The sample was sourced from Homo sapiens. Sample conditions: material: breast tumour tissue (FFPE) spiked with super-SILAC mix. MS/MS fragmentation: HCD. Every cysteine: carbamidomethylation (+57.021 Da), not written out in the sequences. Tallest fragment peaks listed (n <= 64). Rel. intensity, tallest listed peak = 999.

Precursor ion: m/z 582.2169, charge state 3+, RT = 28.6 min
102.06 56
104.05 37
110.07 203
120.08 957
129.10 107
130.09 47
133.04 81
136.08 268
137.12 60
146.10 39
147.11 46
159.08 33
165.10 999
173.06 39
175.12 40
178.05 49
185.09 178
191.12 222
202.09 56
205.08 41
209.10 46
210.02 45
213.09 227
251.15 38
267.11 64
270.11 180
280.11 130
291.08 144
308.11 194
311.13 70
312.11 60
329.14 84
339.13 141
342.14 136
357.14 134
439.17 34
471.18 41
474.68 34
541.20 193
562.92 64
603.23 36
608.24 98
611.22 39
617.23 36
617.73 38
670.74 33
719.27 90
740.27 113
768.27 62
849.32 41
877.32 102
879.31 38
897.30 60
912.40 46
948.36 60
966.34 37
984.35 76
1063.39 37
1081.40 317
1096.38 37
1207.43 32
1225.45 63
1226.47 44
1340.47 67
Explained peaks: 102.06 -> imm(E), 110.07 -> imm(H), 120.08 -> imm(F), 133.04 -> imm(C(cam)), 173.06 -> internal DG, 185.09 -> internal SP, 205.08 -> y2, 213.09 -> internal PD, 270.11 -> internal PDG, 280.11 -> a2, 308.11 -> b2, 329.14 -> internal GSPS, 342.14 -> y3, 357.14 -> internal PDGS, 471.18 -> y4, 541.20 -> y9 2+, 608.24 -> y5, 611.22 -> internal PSECH, 670.74 -> y12 2+, 719.27 -> y13 2+, 740.27 -> internal PSECHE, 768.27 -> y6, 879.31 -> y7-H2O, 897.30 -> y7, 966.34 -> y8-H2O, 984.35 -> y8, 1063.39 -> y9-H2O, 1081.40 -> y9, 1207.43 -> y11-H2O, 1225.45 -> y11, 1340.47 -> y12
Candidates, best first:
  FCPDGSPSECHEHAD [99%]
PTMs: only the fixed ones
Calculated monoisotopic mass: 1743.6253 Da
Mass error: +2.0 ppm
Protein: Cartilage oligomeric matrix protein (COMP, P49747)
Species: Homo sapiens
Observed mass: 1743.629 Da